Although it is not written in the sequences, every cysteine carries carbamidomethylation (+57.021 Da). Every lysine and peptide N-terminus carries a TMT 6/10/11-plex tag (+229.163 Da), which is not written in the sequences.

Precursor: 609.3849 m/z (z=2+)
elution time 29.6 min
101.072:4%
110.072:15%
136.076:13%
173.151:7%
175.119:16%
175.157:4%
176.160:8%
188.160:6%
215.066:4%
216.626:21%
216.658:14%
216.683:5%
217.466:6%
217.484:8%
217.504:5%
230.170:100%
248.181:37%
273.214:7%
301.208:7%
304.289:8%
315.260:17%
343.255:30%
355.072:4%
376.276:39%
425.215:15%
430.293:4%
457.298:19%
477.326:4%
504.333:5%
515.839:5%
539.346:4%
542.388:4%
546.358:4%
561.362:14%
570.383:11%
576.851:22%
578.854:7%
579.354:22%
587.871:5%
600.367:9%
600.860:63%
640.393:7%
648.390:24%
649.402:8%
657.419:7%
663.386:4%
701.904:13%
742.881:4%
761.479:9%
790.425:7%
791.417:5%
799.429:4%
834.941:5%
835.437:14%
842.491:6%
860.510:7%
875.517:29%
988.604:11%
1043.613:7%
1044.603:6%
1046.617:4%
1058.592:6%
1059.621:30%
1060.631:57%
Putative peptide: LNLSGQK (60%); INLSGQK (40%)
Neutral mass: 1216.755 Da
Peaks accounted for for the first candidate: 230.17 [tag ion], 376.28 [y1], 343.26 [b1], 875.52 [y6], 648.39 [y4], 457.30 [b2], 315.26 [a1], 561.36 [y3], 570.38 [b3], 761.48 [y5], 640.39 [b4-NH3], 657.42 [b4], 842.49 [b6], 504.33 [y2], 101.07 [imm(Q)], 542.39 [a3]

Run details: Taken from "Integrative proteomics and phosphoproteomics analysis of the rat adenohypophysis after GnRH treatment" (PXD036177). The biological source of the sample is Rattus norvegicus. The sample: material: adenohypophysis; multiplexed conditions: negative control and GnRH (gonadorelin) treated. Proteolysis: trypsin. Acquisition: HCD on Q Exactive HF.